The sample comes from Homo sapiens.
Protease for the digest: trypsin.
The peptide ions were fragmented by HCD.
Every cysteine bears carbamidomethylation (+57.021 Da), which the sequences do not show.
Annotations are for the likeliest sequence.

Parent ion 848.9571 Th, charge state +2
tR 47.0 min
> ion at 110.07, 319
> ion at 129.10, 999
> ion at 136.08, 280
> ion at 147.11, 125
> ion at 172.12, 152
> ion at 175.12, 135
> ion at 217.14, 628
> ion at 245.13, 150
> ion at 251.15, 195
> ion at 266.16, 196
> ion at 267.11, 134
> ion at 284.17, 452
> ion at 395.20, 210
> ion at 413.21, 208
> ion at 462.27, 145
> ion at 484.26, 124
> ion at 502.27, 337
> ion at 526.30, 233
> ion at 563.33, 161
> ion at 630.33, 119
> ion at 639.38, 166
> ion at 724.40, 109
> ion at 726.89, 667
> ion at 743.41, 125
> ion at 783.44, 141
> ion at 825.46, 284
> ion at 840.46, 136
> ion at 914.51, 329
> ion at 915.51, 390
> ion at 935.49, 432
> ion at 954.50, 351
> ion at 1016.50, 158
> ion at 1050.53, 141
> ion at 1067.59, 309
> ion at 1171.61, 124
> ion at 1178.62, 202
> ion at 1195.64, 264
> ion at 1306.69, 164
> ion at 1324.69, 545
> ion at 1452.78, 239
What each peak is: 147.11 (y1+ +K) | 284.17 (y2+ +H) | 413.21 (y3+ +E) | 526.30 (y4+ +I) | 639.38 (y5+ +L) | 825.46 (y6+ +W) | 954.50 (y7+ +E) | 1067.59 (y8+ +I) | 1195.64 (y9+ +Q) | 1324.69 (y10+ +E) | 1452.78 (y11+ +K) | 726.89 (y11++) | 783.44 (y12++ +I) | 245.13 (b2+ +MI) | 502.27 (b4+ +KE) | 630.33 (b5+ +Q) | 743.41 (b6+ +I) | 1171.61 (b9+ +EWL) | 129.10 (y1-H2O+) | 266.16 (y2-H2O+) | 395.20 (y3-H2O+) | 1178.62 (y9-NH3+) | 1306.69 (y10-H2O+) | 484.26 (b4-H2O+) | 217.14 (a2+) | 267.11 (EH internal) | 110.07 (immonium H)
ID: MIKEQIEWLIEHK
How sure: 0.99
Elemental formula: C78H125N19O21S | Precursor error: -1.3 ppm | Share of listed intensity explained: 74% | Cleavages seen: 12 of 12 | Protein match: Cullin-5 (CUL5, Q93034) | Organism: Homo sapiens | Neutral mass: 1695.900 Da | Order taken from the database: none